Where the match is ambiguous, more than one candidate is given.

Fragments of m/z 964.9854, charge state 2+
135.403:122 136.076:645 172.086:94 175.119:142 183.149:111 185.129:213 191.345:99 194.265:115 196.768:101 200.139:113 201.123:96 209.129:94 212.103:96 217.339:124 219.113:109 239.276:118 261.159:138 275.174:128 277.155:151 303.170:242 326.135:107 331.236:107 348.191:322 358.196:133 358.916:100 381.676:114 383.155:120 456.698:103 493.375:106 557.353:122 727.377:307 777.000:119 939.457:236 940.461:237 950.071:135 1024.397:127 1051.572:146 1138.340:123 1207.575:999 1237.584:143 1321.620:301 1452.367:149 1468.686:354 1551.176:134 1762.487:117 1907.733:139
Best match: LAYLFNPGNPDIFYER
Chance of being right: 0.99
Mods: none
Chemical formula: C92H129N21O25
Monoisotopic mass: 1927.9468 Da
Matched intensity: 51%
Bond coverage: 8 of 15
Stretches of unproven order: L1-A2, P7-N9, P10-D11, I12-E15
Peak labels:
135.403 122 unassigned
136.076 645 imm Y
172.086 94 unassigned
175.119 142 y1
183.149 111 unassigned
185.129 213 b2
191.345 99 unassigned
194.265 115 unassigned
196.768 101 unassigned
200.139 113 unassigned
201.123 96 unassigned
209.129 94 unassigned
212.103 96 int. NP
217.339 124 unassigned
219.113 109 unassigned
239.276 118 unassigned
261.159 138 int. LF
275.174 128 unassigned
277.155 151 int. YL
303.170 242 unassigned
326.135 107 unassigned
331.236 107 unassigned
348.191 322 b3
358.196 133 unassigned
358.916 100 unassigned
381.676 114 unassigned
383.155 120 unassigned
456.698 103 unassigned
493.375 106 unassigned
557.353 122 unassigned
727.377 307 y5
777.000 119 unassigned
939.457 236 y7
940.461 237 y7 13C
950.071 135 unassigned
1024.397 127 unassigned
1051.572 146 unassigned
1138.340 123 unassigned
1207.575 999 y10
1237.584 143 unassigned
1321.620 301 y11
1452.367 149 unassigned
1468.686 354 y12
1551.176 134 unassigned
1762.487 117 unassigned
1907.733 139 unassigned

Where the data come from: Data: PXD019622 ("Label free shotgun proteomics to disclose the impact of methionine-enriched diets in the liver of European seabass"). In terms of species, the sample is from Dicentrarchus labrax. Conditions of this sample: material: liver; time: 85 days of feeding. Digestion enzyme: trypsin. Spectra from Q Exactive.